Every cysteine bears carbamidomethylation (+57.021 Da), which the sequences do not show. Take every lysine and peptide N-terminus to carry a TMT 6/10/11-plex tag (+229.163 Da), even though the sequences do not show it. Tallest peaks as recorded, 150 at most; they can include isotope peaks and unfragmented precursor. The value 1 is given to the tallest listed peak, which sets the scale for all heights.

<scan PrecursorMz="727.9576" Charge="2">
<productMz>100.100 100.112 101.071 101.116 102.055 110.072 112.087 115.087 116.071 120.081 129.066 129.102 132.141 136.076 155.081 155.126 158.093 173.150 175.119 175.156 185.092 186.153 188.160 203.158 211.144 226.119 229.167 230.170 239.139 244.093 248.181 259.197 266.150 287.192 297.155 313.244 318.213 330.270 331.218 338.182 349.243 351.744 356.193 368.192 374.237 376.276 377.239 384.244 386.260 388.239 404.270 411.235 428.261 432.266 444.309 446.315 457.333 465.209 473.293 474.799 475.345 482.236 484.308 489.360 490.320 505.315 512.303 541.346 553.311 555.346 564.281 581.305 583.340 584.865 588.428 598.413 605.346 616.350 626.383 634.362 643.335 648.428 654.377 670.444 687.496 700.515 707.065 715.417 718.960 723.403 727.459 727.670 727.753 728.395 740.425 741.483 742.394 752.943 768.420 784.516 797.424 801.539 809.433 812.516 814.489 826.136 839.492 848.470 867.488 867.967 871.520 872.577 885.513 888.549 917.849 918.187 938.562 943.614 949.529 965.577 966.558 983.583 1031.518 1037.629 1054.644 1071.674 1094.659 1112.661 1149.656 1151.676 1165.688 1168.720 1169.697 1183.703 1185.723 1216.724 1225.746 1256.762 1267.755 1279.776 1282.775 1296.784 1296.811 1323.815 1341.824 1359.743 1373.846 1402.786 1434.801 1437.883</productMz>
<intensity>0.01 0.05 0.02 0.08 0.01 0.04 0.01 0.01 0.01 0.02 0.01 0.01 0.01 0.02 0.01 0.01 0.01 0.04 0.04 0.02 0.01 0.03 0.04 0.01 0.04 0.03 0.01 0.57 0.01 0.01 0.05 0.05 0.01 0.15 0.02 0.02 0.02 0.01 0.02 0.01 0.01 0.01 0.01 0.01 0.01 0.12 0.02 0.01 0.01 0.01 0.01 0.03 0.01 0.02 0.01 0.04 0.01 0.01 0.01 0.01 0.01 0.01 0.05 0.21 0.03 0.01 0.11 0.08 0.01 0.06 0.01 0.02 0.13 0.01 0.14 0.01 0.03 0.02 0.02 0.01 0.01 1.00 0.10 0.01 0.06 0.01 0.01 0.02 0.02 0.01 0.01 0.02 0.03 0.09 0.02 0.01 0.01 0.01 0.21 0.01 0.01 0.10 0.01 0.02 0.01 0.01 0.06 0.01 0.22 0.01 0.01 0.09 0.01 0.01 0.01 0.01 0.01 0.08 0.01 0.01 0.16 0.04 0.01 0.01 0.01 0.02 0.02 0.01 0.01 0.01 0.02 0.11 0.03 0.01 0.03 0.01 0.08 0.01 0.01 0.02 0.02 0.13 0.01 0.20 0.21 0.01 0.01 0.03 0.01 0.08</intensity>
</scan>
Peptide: GPQAANVVKL (prob. 99%)
Calculated mass: 1453.9022 Da; Mass error: -1.1 ppm; Bond coverage: 9 of 9; Organism: Staphylococcus aureus; Residues the ladder does not order: none
Identified fragments: 101.071 (immonium Q) | 230.170 (whole tag) | 259.197 (a1) | 287.192 (b1) | 297.155 (int. PQA) | 356.193 (int. AANV) | 368.192 (int. PQAA) | 384.244 (b2) | 482.236 (int. PQAAN) | 484.308 (a3) | 489.360 (y2) | 512.303 (b3) | 555.346 (a4) | 581.305 (int. PQAANV) | 583.340 (b4) | 584.865 (y9^2) | 588.428 (y3) | 626.383 (a5) | 654.377 (b5) | 670.444 (int. NVVK) | 687.496 (y4) | 718.960 (p-H2O^2) | 740.425 (a6) | 768.420 (b6) | 784.516 (y5-NH3) | 801.539 (y5) | 839.492 (a7) | 867.488 (b7) | 872.577 (y6) | 938.562 (a8) | 943.614 (y7) | 949.529 (b8-NH3) | 966.558 (b8) | 1054.644 (y8-NH3) | 1071.674 (y8) | 1168.720 (y9) | 1323.815 (b9)

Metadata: The material is from Staphylococcus aureus. Conditions of this sample: tmt mix: ticagrelor doses and temperatures (2D thermal proteome profiling). Protease for the digest: trypsin. Note that the instrument was Q Exactive.